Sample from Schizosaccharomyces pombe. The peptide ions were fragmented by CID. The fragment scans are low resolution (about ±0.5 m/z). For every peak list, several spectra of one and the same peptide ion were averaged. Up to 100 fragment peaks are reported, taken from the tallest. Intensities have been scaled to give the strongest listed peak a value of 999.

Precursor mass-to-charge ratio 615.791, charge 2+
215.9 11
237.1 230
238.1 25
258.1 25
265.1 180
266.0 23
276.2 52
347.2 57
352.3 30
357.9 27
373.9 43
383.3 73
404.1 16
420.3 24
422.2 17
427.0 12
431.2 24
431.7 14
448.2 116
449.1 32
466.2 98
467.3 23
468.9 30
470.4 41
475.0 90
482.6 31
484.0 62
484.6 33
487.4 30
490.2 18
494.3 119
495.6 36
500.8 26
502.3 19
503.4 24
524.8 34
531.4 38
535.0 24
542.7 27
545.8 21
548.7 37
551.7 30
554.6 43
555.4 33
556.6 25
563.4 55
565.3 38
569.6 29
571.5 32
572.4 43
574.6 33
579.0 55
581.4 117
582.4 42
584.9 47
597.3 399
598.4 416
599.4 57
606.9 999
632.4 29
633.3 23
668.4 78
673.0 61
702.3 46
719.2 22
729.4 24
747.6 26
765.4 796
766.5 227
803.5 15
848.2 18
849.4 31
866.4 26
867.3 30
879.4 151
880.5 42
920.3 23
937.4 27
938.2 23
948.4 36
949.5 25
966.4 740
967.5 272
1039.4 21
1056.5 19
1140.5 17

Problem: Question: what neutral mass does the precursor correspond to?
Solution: Using (m/z − 1.00728) × 2, the mass is 1229.567 Da.

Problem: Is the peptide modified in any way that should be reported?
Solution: None to report.

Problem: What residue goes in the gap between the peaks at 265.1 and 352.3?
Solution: Spacing 87.2 -> serine (S), residue mass 87.0.

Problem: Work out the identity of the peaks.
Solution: 276.2 [y2+] | 347.2 [y3+] | 494.3 [y4+] | 581.4 [y5+] | 668.4 [y6+] | 765.4 [y7+] | 879.4 [y8+] | 966.4 [y9+] | 565.3 [y10++] | 265.1 [b2+] | 352.3 [b3+] | 466.2 [b4+] | 1056.5 [b10+] | 948.4 [y9-H2O+] | 475.0 [y9-H2O++] | 448.2 [b4-H2O+] | 866.4 [b8-H2O+] | 867.3 [b8-NH3+] | 937.4 [b9-H2O+] | 1039.4 [b10-NH3+] | 237.1 [a2+] | 606.9 [parent-H2O++] | 467.3 [b4+ 13C] | 582.4 [y5+ 13C] | 766.5 [y7+ 13C] | 880.5 [y8+ 13C] | 967.5 [y9+ 13C]

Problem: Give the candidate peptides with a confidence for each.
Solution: TYSNPSSFATR, 99%